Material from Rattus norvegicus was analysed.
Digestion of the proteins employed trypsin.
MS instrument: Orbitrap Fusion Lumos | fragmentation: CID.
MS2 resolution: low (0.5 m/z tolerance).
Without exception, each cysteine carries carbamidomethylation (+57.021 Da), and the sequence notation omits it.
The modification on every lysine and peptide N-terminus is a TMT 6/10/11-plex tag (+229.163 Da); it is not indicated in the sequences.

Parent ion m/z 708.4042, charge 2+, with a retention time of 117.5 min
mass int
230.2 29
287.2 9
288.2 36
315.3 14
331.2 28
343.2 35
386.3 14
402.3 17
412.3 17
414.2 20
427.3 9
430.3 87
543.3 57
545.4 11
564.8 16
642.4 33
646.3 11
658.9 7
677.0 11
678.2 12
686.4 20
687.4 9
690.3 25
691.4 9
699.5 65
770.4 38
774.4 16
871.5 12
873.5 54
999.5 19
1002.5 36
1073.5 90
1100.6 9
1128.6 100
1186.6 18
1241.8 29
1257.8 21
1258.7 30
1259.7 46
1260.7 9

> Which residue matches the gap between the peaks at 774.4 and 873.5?
Gap of 99.1 observed, consistent with residue mass 99.1 for valine (V).

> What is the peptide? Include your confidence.
LAEVQTQELR - confident

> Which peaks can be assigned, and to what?
b8 1128.6, y9 1073.5, p-H2O++ 699.5, b3 543.3, y7 873.5, b5 770.4, y2 288.2, y8 1002.5, b1 343.2, b4 642.4, b9 1241.8, b2 414.2, b7 999.5, y6 774.4, a1 315.3, a2 386.3, b6 871.5, y5 646.3, y4 545.4, a8 1100.6

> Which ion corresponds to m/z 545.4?
The annotation at m/z 545.4 is y4, which stands for the last 4 residues (QELR), charge 1+.

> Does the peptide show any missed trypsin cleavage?
None were missed.

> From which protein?
Diablo IAP-binding mitochondrial protein (Diablol1, D4A7Z5), residues 223 to 232 (not unique: other genes encoding it, 1).

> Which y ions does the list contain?
y2, y4, y5, y6, y7, y8 and y9.